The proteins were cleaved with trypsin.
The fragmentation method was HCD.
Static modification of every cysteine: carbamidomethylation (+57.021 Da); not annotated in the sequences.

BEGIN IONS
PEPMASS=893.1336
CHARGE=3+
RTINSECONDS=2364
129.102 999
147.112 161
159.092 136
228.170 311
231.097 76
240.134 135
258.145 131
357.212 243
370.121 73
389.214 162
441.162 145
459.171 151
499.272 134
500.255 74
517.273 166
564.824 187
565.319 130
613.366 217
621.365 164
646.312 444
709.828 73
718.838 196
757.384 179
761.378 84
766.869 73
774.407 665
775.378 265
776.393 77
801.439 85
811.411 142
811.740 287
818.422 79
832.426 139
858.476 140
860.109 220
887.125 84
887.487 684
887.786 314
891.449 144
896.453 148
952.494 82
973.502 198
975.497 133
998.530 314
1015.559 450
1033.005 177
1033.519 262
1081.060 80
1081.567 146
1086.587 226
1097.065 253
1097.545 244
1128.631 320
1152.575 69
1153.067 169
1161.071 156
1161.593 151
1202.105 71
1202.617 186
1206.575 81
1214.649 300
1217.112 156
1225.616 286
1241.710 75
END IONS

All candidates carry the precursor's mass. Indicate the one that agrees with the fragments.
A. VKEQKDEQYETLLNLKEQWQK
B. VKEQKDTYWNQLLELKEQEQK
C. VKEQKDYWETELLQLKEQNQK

Choice C (VKEQKDYWETELLQLKEQNQK). Matched fragment ions of the b and y series: 10 for A, 10 for B and 26 for C.

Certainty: 0.99
Marked peaks: 129.102 y1-H2O, 147.112 y1, 159.092 Imm-W, 228.170 b2, 231.097 int. ET, 258.145 y2-NH3, 357.212 b3, 389.214 y3, 499.272 y8-H2O^2, 500.255 y4-NH3, 517.273 y4, 564.824 y9^2, 613.366 b5, 621.365 y10^2, 646.312 y5, 709.828 b11-H2O^2, 718.838 b11^2, 757.384 y6-NH3, 766.869 b12-NH3^2, 774.407 y6, 775.378 b12^2, 860.109 y20^3, 887.125 precursor-H2O^3, 887.487 y7, 891.449 b7, 952.494 b15^2, 975.497 y15^2, 998.530 y8-NH3, 1015.559 y8, 1033.005 y16^2, 1081.060 b17^2, 1081.567 b17^2 13C, 1097.065 y17^2, 1128.631 y9, 1152.575 y18-NH3^2, 1153.067 y18-NH3^2 13C, 1161.071 y18^2, 1202.105 b19^2, 1206.575 b9, 1217.112 y19-NH3^2, 1225.616 y19^2, 1241.710 y10